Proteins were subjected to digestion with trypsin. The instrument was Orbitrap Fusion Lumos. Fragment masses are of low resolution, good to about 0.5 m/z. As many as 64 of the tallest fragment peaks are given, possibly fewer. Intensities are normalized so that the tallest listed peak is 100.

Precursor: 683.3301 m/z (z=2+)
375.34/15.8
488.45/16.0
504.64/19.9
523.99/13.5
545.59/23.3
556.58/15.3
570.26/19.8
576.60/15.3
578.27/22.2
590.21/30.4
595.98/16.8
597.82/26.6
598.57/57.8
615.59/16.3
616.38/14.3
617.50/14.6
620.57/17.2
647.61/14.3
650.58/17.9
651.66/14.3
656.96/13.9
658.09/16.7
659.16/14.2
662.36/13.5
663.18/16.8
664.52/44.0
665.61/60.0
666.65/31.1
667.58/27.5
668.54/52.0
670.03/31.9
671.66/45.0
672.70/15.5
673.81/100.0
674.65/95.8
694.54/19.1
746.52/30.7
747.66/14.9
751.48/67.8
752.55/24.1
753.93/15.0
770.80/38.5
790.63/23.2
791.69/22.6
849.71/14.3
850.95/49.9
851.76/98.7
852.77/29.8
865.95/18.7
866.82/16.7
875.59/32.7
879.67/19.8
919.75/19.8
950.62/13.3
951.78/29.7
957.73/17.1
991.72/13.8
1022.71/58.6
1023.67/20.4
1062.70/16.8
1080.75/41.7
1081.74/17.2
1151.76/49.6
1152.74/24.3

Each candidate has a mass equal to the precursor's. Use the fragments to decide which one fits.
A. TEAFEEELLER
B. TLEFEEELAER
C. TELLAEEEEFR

Option B: TLEFEEELAER.

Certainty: firm, 99%
Ion assignments: y8+ = 1022.71, y9+ = 1151.76, y7+ = 875.59, y6+ = 746.52, y9+ M+1 = 1152.74, y8+ M+1 = 1023.67, b5+ = 620.57, b9+ = 1062.70, y4+ = 488.45, y3+ = 375.34, y9++ = 576.60, y6+ M+1 = 747.66, y5+ = 617.50, b8+ = 991.72